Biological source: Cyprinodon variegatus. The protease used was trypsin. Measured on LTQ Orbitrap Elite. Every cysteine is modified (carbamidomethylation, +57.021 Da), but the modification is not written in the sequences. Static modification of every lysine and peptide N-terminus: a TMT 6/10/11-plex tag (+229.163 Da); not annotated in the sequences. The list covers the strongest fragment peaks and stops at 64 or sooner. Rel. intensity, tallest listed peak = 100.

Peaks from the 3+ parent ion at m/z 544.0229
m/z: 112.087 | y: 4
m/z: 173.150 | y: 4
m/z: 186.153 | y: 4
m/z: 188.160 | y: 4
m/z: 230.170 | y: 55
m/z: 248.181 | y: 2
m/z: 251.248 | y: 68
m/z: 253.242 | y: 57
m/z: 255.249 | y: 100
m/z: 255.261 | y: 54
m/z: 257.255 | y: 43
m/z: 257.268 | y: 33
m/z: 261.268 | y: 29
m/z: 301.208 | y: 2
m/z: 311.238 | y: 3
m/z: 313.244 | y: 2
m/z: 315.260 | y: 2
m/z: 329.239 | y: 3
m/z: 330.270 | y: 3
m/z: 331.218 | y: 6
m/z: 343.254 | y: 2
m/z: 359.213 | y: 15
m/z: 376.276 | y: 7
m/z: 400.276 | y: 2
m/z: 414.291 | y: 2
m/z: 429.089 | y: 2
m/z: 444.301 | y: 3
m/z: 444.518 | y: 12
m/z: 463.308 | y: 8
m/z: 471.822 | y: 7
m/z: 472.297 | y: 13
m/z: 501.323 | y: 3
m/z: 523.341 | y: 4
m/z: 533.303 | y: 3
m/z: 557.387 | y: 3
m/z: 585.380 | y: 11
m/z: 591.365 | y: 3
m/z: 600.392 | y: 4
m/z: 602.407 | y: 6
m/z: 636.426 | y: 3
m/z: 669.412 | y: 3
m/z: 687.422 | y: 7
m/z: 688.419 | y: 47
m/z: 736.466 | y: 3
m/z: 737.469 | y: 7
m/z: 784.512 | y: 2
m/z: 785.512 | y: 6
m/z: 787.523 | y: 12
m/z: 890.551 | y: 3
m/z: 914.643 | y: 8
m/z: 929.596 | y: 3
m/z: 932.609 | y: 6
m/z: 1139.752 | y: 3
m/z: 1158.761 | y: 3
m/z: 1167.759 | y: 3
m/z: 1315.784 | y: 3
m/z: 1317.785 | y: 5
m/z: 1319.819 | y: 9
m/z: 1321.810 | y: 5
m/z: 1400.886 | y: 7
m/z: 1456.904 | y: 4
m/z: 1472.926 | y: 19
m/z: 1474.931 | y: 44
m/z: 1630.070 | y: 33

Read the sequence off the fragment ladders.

For the precursor at m/z 544.0229 in charge state 3+, the neutral mass is 1629.047 Da.

y series from the C-terminal end, starting value H2O + H+ (19.018):
y1 376.276: +357.258 = K(+229.16)
y2 463.308: +87.032 = S
y3 591.365: +128.057 = Q
y4 688.419: +97.054 = P
y6 1158.761: +470.342 = possibly K(+229.16) + L/I
Last y ion to whole peptide (MH+): 471.29 = possibly E + L/I, after taking off the terminal +229.16

b ladder, starting at 1.007 for a proton, read from the N-terminus:
b1 359.213: +358.206 = E with the terminal +229.16
b2 472.297: +113.084 = L/I
b3 585.380: +113.083 = L/I
b ion 1167.759: +582.379 = a gap (residues unknown)
Last b -> MH+ - H2O (whole peptide): 444.28 = possibly K(+229.16) + S

Joining the ladders at b 585.380 and y 688.419: 357.26 = K(+229.16)

The matching sequence is ELLKPQSK, which has a calculated mass of 1629.043 Da. The mass differences alone cannot distinguish L from I.

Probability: 0.99
Annotated peaks: 230.170 cleaved tag | 688.419 y4 | 359.213 b1 | 472.297 b2 | 585.380 b3 | 463.308 y2 | 376.276 y1 | 471.822 b4^2 | 331.218 a1 | 523.341 y5^2 | 1139.752 a6 | 591.365 y3 | 1167.759 b6 | 444.301 a2 | 557.387 a3 | 1158.761 y6 | 636.426 y7^2